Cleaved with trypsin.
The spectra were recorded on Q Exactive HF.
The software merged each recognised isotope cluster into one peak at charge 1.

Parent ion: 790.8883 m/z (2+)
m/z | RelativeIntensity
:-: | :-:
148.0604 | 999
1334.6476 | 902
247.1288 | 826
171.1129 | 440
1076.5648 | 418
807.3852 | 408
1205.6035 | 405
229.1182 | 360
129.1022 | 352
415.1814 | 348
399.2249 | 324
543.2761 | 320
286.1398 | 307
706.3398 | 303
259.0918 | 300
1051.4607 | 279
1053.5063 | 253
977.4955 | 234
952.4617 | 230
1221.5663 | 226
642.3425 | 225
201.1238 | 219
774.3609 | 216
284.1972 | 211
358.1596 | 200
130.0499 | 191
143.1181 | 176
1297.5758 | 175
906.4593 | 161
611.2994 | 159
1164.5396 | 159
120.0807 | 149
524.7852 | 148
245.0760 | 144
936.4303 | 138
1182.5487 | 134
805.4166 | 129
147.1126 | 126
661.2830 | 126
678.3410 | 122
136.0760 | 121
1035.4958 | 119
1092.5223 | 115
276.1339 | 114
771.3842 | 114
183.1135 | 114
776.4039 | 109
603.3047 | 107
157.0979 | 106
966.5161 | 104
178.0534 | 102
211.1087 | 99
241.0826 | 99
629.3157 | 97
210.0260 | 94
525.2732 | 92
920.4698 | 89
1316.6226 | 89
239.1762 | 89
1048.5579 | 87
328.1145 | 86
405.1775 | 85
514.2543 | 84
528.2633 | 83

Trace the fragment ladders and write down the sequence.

Neutral precursor mass: 1579.762 Da, from m/z 790.8883 at charge 2+.

y series, reading in from the C-terminus, initial value water plus a proton (19.018):
y1 148.0604: +129.0426 = E
y2 247.1288: +99.0684 = V
y(n) 952.4617: +705.3329 = residues not identified by this step
y(n) 1053.5063: +101.0446 = T
y(n) 1182.5487: +129.0424 = E
y(n) 1297.5758: +115.0271 = D
From: last y ion; to: whole peptide (MH+); difference: 283.19 = residues not identified by this step

Beginning at a proton (1.007), read the b ions from the N-terminus:
b2 171.1129: +170.1056 = tentatively A + V, or G + L/I, order unknown
b3 284.1972: +113.0843 = L/I
b4 399.2249: +115.0277 = D
b5 528.2633: +129.0384 = E
b6 629.3157: +101.0524 = T
b8 920.4698: +291.1541 = tentatively K + Y, order unknown
b9 977.4955: +57.0257 = G
b10 1076.5648: +99.0693 = V
b11 1205.6035: +129.0387 = E
b12 1334.6476: +129.0441 = E
Gap between the last b ion and the whole peptide (MH+, less water): 228.11 = tentatively D + L/I, or E + V, or M + P, order unknown

What the steps support is [gap 170.1056]LDET[gap 291.1541]GVEEVE; they leave the rest open. Read L as L or I.

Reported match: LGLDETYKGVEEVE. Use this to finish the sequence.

The gap of 170.1056 is LG, calculated 170.106.
The gap of 291.1541 is YK, calculated 291.158.
The peptide's calculated mass is 1579.762 Da.

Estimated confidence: 0.99
What each peak is: 148.0604 y1 | 247.1288 y2 | 952.4617 y8 | 1053.5063 y9 | 1182.5487 y10 | 1297.5758 y11 | 171.1129 b2 | 284.1972 b3 | 399.2249 b4 | 528.2633 b5 | 629.3157 b6 | 920.4698 b8 | 977.4955 b9 | 1076.5648 b10 | 1205.6035 b11 | 603.3047 b11++ | 1334.6476 b12 | 130.0499 y1-H2O | 229.1182 y2-H2O | 358.1596 y3-H2O | 771.3842 y7-H2O | 1035.4958 y9-H2O | 1164.5396 y10-H2O | 611.2994 b6-H2O | 774.3609 b7-H2O | 1316.6226 b12-H2O | 143.1181 a2 | 129.1022 internal GV-CO | 157.0979 internal GV | 241.0826 internal EE-H2O | 245.0760 internal DE | 259.0918 internal EE | 286.1398 internal GLD | 415.1814 internal GLDE | 136.0760 imm. Y